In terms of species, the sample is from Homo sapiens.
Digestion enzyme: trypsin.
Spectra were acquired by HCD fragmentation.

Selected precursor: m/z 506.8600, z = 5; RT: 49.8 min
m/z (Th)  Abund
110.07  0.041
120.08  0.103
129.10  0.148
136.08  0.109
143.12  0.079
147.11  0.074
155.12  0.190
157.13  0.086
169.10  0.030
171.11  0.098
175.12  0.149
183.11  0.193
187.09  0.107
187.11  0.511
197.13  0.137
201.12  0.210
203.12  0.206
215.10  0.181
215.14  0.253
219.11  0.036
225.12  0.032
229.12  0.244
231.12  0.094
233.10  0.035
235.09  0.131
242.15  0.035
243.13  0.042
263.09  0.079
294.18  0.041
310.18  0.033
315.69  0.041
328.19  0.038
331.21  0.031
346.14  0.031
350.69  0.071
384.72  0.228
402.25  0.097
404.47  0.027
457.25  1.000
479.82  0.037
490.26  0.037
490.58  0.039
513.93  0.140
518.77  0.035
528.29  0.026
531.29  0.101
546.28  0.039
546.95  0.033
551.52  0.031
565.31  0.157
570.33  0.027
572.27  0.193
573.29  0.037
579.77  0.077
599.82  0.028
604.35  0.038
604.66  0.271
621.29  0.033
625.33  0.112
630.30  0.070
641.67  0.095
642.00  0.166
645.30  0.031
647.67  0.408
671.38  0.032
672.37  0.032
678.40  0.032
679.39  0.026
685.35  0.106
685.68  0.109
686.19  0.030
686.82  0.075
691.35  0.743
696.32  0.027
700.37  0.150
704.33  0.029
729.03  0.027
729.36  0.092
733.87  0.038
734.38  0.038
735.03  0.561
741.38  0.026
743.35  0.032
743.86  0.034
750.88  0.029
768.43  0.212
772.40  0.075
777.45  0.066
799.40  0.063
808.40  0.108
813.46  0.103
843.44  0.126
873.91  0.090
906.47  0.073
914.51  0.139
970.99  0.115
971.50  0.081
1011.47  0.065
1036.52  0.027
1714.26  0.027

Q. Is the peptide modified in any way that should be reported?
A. The answer is no.

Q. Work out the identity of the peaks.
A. 175.12 y1 +R; 457.25 y4 +PAN; 572.27 y5 +D; 700.37 y6 +K; 350.69 y6++; 813.46 y7 +I; 914.51 y8 +T; 531.29 y9++ +F; 599.82 y10++ +H; 906.47 y15++; 604.66 y15+++; 970.99 y16++ +E; 647.67 y16+++; 1036.52 y17++ +M; 691.35 y17+++; 735.03 y18+++ +M; 229.12 b2 +LD; 328.19 b3 +V; 310.18 b3-H2O; 201.12 a2; 169.10 int. PA; 187.11 int. DV-CO; 197.13 int. TI-H2O; 203.12 int. VM-CO; 215.10 int. DV; 215.14 int. TI; 231.12 int. VM; 235.09 int. MM-CO; 263.09 int. MM; 346.14 int. DVM; 110.07 imm H; 120.08 imm F

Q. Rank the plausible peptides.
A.
- LDVMMETENRLHFTIKDPANR [strong]

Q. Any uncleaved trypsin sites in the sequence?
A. n = 2; after R10 and K16.

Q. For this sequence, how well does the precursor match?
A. The m/z should be 506.8566 in theory, so the error is +6.6 ppm.